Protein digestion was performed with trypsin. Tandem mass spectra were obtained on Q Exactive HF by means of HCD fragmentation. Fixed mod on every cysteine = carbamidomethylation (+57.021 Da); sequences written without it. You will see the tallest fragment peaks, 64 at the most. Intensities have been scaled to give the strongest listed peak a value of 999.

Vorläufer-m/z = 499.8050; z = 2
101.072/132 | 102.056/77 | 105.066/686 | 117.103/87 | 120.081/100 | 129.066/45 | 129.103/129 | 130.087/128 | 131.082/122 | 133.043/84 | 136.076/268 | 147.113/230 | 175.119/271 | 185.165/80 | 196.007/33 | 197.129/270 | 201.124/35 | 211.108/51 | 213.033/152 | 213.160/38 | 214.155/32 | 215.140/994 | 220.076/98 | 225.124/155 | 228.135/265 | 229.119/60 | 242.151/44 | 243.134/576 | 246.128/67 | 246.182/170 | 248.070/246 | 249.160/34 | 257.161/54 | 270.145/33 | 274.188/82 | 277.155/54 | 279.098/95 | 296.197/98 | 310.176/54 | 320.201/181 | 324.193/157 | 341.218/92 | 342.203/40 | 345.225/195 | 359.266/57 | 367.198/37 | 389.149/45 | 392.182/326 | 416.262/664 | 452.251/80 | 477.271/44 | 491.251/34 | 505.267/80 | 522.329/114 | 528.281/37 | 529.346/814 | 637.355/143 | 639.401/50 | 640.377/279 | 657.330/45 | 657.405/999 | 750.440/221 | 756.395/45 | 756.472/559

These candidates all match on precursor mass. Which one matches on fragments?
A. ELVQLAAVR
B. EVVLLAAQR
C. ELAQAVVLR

(A)
Counting the matched b and y ions gives 9 for A, 2 for B and 3 for C.

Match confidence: firm, 99%
Fragment ions:
m/z 657.405: y6
m/z 215.140: a2
m/z 529.346: y5
m/z 416.262: y4
m/z 243.134: b2
m/z 756.472: y7
m/z 640.377: y6-NH3
m/z 175.119: y1
m/z 228.135: internal-VQ
m/z 345.225: y3
m/z 324.193: b3-H2O
m/z 225.124: b2-H2O
m/z 637.355: b6-NH3
m/z 101.072: imm Q
m/z 341.218: internal-LVQ
m/z 274.188: y2
m/z 452.251: b4-H2O
m/z 185.165: internal-LV-CO
m/z 102.056: a1
m/z 257.161: y2-NH3
m/z 242.151: internal-QL
m/z 342.203: b3
m/z 213.160: internal-LV
m/z 214.155: internal-QL-CO